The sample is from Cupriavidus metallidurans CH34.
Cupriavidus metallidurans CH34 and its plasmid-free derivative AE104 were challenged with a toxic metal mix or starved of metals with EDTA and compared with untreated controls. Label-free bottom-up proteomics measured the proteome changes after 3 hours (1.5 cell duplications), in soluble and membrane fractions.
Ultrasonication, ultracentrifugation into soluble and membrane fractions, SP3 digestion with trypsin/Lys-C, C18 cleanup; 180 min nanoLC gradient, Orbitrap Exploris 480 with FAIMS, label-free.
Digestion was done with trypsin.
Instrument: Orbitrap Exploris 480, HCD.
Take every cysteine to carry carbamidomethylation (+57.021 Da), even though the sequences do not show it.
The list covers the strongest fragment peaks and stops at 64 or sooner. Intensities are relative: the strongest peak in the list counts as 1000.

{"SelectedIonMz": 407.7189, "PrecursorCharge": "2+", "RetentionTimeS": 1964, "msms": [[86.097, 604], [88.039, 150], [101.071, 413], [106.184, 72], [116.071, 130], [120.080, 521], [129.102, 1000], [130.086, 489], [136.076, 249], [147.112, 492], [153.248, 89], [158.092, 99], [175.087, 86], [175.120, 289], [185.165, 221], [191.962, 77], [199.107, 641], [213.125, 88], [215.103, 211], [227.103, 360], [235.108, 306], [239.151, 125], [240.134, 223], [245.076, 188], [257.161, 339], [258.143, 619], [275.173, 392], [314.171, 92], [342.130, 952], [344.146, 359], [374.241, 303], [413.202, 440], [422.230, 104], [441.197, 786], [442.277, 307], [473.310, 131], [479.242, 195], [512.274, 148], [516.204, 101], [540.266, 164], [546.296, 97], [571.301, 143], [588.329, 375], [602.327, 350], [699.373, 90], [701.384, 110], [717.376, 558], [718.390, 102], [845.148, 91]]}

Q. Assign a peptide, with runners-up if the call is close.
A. PEDVVQK
Conf.: 99%
Alternative assignments: none

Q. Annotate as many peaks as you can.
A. 88.04 [imm(D)]; 101.07 [imm(Q)]; 129.10 [y1-H2O]; 130.09 [y1-NH3]; 147.11 [y1]; 199.11 [a2]; 215.10 [int. DV]; 227.10 [b2]; 245.08 [int. ED]; 257.16 [y2-H2O]; 258.14 [y2-NH3]; 275.17 [y2]; 314.17 [int. DVV]; 342.13 [b3]; 344.15 [int. EDV]; 374.24 [y3]; 413.20 [a4]; 441.20 [b4]; 473.31 [y4]; 512.27 [a5]; 540.27 [b5]; 571.30 [y5-NH3]; 588.33 [y5]; 699.37 [y6-H2O]; 717.38 [y6]

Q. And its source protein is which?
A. Phosphoribosylaminoimidazole-succinocarboxamide synthase (purC, Q1LR36), residues 278 to 284.

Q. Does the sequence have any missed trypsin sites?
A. None were missed.

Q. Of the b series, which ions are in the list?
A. b2, b3, b4 and b5.